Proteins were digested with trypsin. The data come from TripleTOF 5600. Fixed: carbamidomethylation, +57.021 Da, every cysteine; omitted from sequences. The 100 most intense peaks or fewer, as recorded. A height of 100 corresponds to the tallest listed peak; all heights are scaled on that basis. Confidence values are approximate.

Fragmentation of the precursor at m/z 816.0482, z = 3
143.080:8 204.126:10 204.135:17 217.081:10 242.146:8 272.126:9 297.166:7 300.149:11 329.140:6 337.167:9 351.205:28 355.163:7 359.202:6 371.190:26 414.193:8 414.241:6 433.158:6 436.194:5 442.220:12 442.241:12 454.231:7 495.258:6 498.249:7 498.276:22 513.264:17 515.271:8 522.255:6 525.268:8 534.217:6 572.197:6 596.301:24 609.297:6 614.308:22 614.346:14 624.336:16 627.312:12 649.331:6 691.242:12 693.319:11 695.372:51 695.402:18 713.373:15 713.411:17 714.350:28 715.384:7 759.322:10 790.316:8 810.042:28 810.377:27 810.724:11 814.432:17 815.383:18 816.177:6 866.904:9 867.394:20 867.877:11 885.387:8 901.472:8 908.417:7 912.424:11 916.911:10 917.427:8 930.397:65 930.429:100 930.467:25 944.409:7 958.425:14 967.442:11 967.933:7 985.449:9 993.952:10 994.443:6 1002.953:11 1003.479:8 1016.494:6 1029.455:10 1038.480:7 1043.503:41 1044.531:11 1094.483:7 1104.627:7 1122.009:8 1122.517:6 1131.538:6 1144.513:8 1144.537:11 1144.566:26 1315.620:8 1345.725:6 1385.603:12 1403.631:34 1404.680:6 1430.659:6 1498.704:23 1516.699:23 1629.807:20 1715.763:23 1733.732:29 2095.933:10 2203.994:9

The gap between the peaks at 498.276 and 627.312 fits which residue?
The observed gap, 129.036, agrees with the residue mass of glutamate (E), 129.043.

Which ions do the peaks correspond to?
204.14 -> y2; 351.21 -> y3; 498.28 -> y4; 627.31 -> y5; 714.35 -> y6; 930.43 -> y8; 1043.50 -> y9; 522.26 -> y9(2+); 1144.57 -> y10; 1315.62 -> y12; 1430.66 -> y13; 759.32 -> y14(2+); 1733.73 -> y16; 867.39 -> y16(2+); 916.91 -> y17(2+); 967.44 -> y18(2+); 1002.95 -> y19(2+); 1038.48 -> y20(2+); 143.08 -> b2; 242.15 -> b3; 371.19 -> b4; 442.22 -> b5; 513.26 -> b6; 614.31 -> b7; 713.37 -> b8; 814.43 -> b9; 1016.49 -> b11; 1131.54 -> b12; 1403.63 -> b15; 1516.70 -> b16; 2095.93 -> b21; 609.30 -> y5-18; 912.42 -> y8-18; 649.33 -> y12-18(2+); 908.42 -> y17-17(2+); 958.43 -> y18-18(2+); 993.95 -> y19-18(2+); 1029.46 -> y20-18(2+); 1094.48 -> y21-17(2+); 495.26 -> b6-18; 596.30 -> b7-18; 695.37 -> b8-18; 1385.60 -> b15-18; 1498.70 -> b16-18; 1715.76 -> b18-17; 414.24 -> a5; 810.04 -> p-18(3+); 217.08 -> int(TD); 272.13 -> int(EAA); 433.16 -> int(DTSE); 810.38 -> p-18(3+)+i; 810.72 -> p-18(3+)+2i; 917.43 -> y17(2+)+i; 967.93 -> y18(2+)+i; 994.44 -> y19-18(2+)+i

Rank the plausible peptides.
AAVEAATVTDSDGNTIDTSEFFGK
Chance of being right: 99%

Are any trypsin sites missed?
No site was missed.

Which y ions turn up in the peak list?
y2, y3, y4, y5, y6, y8, y9, y10, y12, y13, y14, y16, y17, y18, y19 and y20.

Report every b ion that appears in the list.
b2, b3, b4, b5, b6, b7, b8, b9, b11, b12, b15, b16 and b21.

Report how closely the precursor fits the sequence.
The deviation from the calculated m/z of 816.0467 is +1.8 ppm.